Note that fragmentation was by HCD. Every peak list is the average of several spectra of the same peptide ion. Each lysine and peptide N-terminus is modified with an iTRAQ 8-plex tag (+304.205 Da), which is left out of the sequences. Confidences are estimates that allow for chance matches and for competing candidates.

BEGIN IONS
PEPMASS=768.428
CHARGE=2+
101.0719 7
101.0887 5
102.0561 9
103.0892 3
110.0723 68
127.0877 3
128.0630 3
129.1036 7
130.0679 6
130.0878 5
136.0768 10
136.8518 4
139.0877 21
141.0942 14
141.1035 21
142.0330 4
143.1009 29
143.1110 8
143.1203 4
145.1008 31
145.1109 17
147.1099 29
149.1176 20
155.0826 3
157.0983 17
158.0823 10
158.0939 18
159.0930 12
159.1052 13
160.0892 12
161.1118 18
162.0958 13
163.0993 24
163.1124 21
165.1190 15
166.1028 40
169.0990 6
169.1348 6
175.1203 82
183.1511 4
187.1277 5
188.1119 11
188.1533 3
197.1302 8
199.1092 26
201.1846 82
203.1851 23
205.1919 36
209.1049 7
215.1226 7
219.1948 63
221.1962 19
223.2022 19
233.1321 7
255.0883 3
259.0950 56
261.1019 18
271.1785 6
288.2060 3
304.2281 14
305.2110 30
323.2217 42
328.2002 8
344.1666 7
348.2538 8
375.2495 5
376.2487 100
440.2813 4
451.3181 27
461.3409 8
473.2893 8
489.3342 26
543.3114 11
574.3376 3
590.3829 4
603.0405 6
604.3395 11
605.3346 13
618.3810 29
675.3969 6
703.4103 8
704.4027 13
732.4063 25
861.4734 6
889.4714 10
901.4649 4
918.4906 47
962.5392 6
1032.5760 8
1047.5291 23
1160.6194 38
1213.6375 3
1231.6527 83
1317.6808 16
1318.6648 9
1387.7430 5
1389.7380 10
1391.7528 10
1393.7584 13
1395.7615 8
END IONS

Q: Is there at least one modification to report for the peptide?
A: No modification to report.

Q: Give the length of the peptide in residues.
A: The peptide has 12 residues.

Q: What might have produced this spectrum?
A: ALEWGTTGAGLR
Reliability: almost certain, 99%

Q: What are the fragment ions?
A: 376.25 [b1]; 175.12 [y1]; 918.49 [y9]; 1160.62 [y11]; 305.21 [intact tag]; 618.38 [b3]; 489.33 [b2]; 732.41 [y8]; 1047.53 [y10]; 158.09 [y1-NH3]; 159.09 [imm(W)]; 102.06 [imm(E)]; 473.29 [y5]; 461.34 [a2]; 328.20 [y3-NH3]; 348.25 [a1]; 861.47 [b5]; 962.54 [b6]; 675.40 [y7]; 271.18 [y2-NH3]; 590.38 [a3]; 901.46 [y9-NH3]; 574.34 [y6]; 288.21 [y2]

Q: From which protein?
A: NADH-quinone oxidoreductase subunit C/D (nuoC, P33599), residues 415 to 426.